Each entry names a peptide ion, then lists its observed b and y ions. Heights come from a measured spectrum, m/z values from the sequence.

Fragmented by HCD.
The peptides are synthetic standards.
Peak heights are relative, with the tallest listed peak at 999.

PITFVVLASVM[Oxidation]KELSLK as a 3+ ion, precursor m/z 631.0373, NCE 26
147.113	40	y1+
211.144	237	b2+
260.197	18	y2+
312.192	73	b3+
347.229	25	y3+
432.747	6	y7++
459.260	21	b4+
460.313	20	y4+
525.797	29	y9++
558.329	28	b5+
561.315	28	y10++
589.356	16	y5+
617.857	44	y11++
657.397	34	b6+
667.392	95	y12++
716.399	21	b13++
716.926	108	y13++
770.481	20	b7+
790.460	144	y14++
840.984	999	y15++
864.486	34	y7+
897.526	126	y16++
1050.586	36	y9+
1121.623	27	y10+
1234.708	17	y11+

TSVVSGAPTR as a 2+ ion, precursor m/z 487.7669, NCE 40
175.119	276	y1+
189.087	253	b2+
276.167	16	y2+
288.155	90	b3+
373.219	98	y3+
444.257	39	y4+
501.278	327	y5+
588.310	999	y6+
687.378	711	y7+
786.447	137	y8+
873.479	34	y9+

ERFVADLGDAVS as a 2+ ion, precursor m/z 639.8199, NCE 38
106.050	22	y1+
205.118	110	y2+
359.680	30	b6++
433.219	31	b3+
444.732	17	b8++
502.246	14	b9++
532.288	76	b4+
537.764	5	b10++
603.325	94	b5+
718.352	636	b6+
831.436	57	b7+
888.457	68	b8+
1003.484	999	b9+
1074.521	260	b10+

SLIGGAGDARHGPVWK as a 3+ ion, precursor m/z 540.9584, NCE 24
147.113	10	y1+
201.123	273	b2+
314.207	47	b3+
333.192	8	y2+
371.229	7	b4+
475.770	45	y8++
561.794	40	y10++
597.312	27	y11++
625.823	172	y12++
654.334	999	y13++
710.876	884	y14++

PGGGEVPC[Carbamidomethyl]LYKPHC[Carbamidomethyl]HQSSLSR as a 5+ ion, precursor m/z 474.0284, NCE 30
155.081	93	b2+
175.119	89	y1+
212.103	99	b3+
262.151	89	y2+
269.124	206	b4+
371.174	160	y9+++
375.235	47	y3+
398.167	999	b5+
403.524	51	y10+++
407.712	41	y7++
446.223	29	y11+++
462.267	135	y4+
487.727	30	y8++
497.235	273	b6+
500.577	69	y12+++
538.272	167	y13+++
549.299	228	y5+
556.257	335	y9++
591.615	346	y14+++
594.288	36	b7+
604.783	462	y10++
623.966	679	y15+++
668.831	80	y11++
677.358	113	y6+
750.362	189	y12++
806.904	197	y13++
814.417	72	y7+
886.920	136	y14++
974.447	64	y8+
1208.559	88	y10+

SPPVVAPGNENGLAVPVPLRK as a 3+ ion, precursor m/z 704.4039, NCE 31
147.113	45	y1+
185.092	298	b2+
282.145	102	b3+
355.240	118	y6++
381.213	110	b4+
404.774	41	y7++
440.292	15	y8++
480.282	162	b5+
513.351	228	y4+
551.319	212	b6+
612.419	21	y5+
709.472	999	y6+
732.420	24	y14++
780.946	370	y15++
808.540	109	y7+
816.465	201	y16++
819.436	41	b9+
865.999	95	y17++
879.577	177	y8+
915.533	33	y18++
964.060	297	y19++
1049.683	26	y10+
1119.543	116	b12+
1303.664	31	b14+
1560.886	61	y15+

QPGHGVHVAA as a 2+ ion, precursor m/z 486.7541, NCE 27
161.092	999	y2+
260.160	566	y3+
345.688	135	y7++
357.178	375	b7++
374.198	351	y8++
397.219	548	y4+
406.712	289	b8++
422.725	370	y9++
442.230	502	b9++
553.309	565	y6+
713.348	261	b7+
747.390	413	y8+

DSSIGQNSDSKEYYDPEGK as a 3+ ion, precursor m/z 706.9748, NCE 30
147.113	79	y1+
203.066	93	b2+
204.134	190	y2+
290.098	105	b3+
430.230	664	y4+
545.257	95	y5+
608.280	78	y10++
708.320	114	y6+
709.310	108	y12++
766.331	216	y13++
858.871	999	y15++
871.383	161	y7+
915.413	150	y16++
958.929	154	y17++
1000.426	89	y8+
1215.553	75	y10+

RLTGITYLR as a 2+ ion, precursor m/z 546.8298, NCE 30
175.119	999	y1+
271.176	214	b5++
288.203	43	y2+
403.232	37	b7++
541.346	132	b5+
642.393	327	b6+
722.420	155	y6+
805.457	612	b7+
823.467	387	y7+
918.541	533	b8+
936.551	468	y8+